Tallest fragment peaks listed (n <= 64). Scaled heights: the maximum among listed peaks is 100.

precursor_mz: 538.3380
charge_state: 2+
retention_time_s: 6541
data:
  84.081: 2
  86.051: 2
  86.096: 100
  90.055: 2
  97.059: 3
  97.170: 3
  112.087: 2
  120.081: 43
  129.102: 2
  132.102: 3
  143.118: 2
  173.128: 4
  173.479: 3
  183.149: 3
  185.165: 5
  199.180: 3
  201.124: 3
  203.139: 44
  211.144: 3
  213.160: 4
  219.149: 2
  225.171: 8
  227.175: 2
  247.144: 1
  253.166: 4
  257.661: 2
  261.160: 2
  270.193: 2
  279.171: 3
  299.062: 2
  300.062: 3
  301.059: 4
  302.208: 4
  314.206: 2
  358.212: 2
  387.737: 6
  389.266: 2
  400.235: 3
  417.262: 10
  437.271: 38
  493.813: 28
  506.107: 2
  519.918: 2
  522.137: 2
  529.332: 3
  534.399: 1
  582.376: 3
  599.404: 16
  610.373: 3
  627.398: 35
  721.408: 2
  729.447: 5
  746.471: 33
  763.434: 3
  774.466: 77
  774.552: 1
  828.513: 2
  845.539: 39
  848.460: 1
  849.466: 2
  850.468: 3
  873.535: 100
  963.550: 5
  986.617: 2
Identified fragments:
| m/z | ion |
|---|---|
| 90.06 | y1 |
| 203.14 | y2 |
| 302.21 | y3 |
| 270.19 | b2 |
| 417.26 | b3 |
| 257.66 | b4 2+ |
| 627.40 | b5 |
| 314.21 | b5 2+ |
| 774.47 | b6 |
| 387.74 | b6 2+ |
| 873.54 | b7 |
| 437.27 | b7 2+ |
| 986.62 | b8 |
| 493.81 | b8 2+ |
| 253.17 | b2-NH3 |
| 400.24 | b3-NH3 |
| 610.37 | b5-NH3 |
| 389.27 | a3 |
| 599.40 | a5 |
| 746.47 | a6 |
| 845.54 | a7 |
| 529.33 | parent-H2O 2+ |
| 183.15 | internal PL-CO |
| 185.17 | internal VL-CO |
| 211.14 | internal PL |
| 213.16 | internal VL |
| 219.15 | internal FV-CO |
| 247.14 | internal FV |
| 261.16 | internal LF |
| 358.21 | internal LFP |
| 86.10 | imm L/I |
| 112.09 | imm R-NH3 |
| 120.08 | imm F |
Best candidate: RLFPLFVLA
Probability: 99%
Elemental formula: C55H86N12O10
Calculated mass: 1074.6590 Da
Intensity explained: 87%
Bonds covered: 7 of 8
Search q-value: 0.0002
Neutral mass: 1074.661 Da

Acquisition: Sample species: Homo sapiens. Sample conditions: run type: fraction series; strain: SK-N-MC expressing HLA-A*02:01; material: cells; health: Ewing sarcoma; treatment: interferon gamma; dose: 100 IU/mL; time: 24 h; extract: HLA class I peptides (bb7.2 immunoprecipitation); fraction: 6. Sample preparation did not include digestion with a protease. The fragmentation method was HCD, and the measurements were made on Orbitrap Fusion.